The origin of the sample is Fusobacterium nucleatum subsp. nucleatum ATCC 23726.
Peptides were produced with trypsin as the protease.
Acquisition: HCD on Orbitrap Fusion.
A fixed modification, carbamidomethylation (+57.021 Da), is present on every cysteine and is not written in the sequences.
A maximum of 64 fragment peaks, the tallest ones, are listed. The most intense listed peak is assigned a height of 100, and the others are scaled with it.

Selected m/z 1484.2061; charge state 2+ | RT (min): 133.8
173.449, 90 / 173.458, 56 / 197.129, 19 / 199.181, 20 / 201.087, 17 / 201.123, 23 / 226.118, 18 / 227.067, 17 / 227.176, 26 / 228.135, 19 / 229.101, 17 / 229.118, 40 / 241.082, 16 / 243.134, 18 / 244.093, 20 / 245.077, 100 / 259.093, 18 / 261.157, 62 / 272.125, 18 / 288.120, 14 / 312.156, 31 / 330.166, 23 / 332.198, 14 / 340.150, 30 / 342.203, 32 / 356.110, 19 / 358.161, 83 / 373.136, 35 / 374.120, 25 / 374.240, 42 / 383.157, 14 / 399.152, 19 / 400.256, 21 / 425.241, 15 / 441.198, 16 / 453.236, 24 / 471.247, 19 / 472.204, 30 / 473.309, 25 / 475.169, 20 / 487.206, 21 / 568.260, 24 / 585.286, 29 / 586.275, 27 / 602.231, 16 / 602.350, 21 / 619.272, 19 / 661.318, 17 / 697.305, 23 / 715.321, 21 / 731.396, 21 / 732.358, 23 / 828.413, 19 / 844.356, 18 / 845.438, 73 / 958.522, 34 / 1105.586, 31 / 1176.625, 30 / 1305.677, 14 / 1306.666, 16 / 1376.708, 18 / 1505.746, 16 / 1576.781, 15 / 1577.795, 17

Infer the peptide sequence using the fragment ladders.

The neutral mass calculated from the precursor m/z 1484.2061 and charge 2+ is 2966.398 Da.

Reading the y ions from the C-terminus, with water plus a proton (19.018) as the start:
y2 261.157: +242.139 = tentatively E + L/I, or K + N, order unknown
y3 374.240: +113.083 = L/I
y4 473.309: +99.069 = V
y5 602.350: +129.041 = E
y6 731.396: +129.046 = E
y7 845.438: +114.042 = N
y8 958.522: +113.084 = L/I
y9 1105.586: +147.064 = F
y10 1176.625: +71.039 = A
y11 1305.677: +129.052 = E
y12 1376.708: +71.031 = A
y13 1505.746: +129.038 = E
y14 1576.781: +71.035 = A
Step from the last y ion to MH+: 1390.62 = an unread stretch

b ladder, starting at 1.007 for a proton, read from the N-terminus:
b2 245.077: +244.070 = tentatively D + E, or M(+15.99) + P, order unknown
b3 358.161: +113.084 = L/I
b4 471.247: +113.086 = L/I
b5 586.275: +115.028 = D
b6 715.321: +129.046 = E
b7 844.356: +129.035 = E

Between the cleavages of b 844.356 and y 1576.781, by the precursor mass: 547.28 = an unread stretch

So far the sequence reads {244.070}LLDEE{547.28}AEAEAFLNEEVL{242.139}, with masses in place of the unread parts. Leu and Ile weigh the same, so both are written L.

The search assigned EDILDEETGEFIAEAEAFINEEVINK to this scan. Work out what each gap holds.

Gap 244.070 -> ED (244.070)
Gap 547.28 -> TGEFI (547.264)
Gap 242.139 -> NK (242.138)
Whole peptide: calculated 2966.392 Da, measured 2966.398.

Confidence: almost certain
What each peak is:
int. IL-CO 199.181
int. AE 201.087
int. DI-CO 201.123
b2-H2O 227.067
int. IL 227.176
int. IN 228.135
int. DI 229.118
int. EE-H2O 241.082
int. NE 244.093
b2 245.077
int. EE 259.093
y2 261.157
int. AEA 272.125
int. ETG 288.120
a3 330.166
int. FIA 332.198
b3-H2O 340.150
int. DIL 342.203
int. DEE-H2O 356.110
b3 358.161
int. NEE 373.136
int. DEE 374.120
y3 374.240
b4-H2O 453.236
b4 471.247
int. NEEV 472.204
y4 473.309
int. DEET 475.169
int. LDEE 487.206
b5-H2O 568.260
b5 586.275
y5 602.350
b6-H2O 697.305
b6 715.321
y6 731.396
y7-NH3 828.413
b7 844.356
y7 845.438
y8 958.522
y9 1105.586
y10 1176.625
y11 1305.677
y12 1376.708
y13 1505.746
y14 1576.781
y14 M+1 1577.795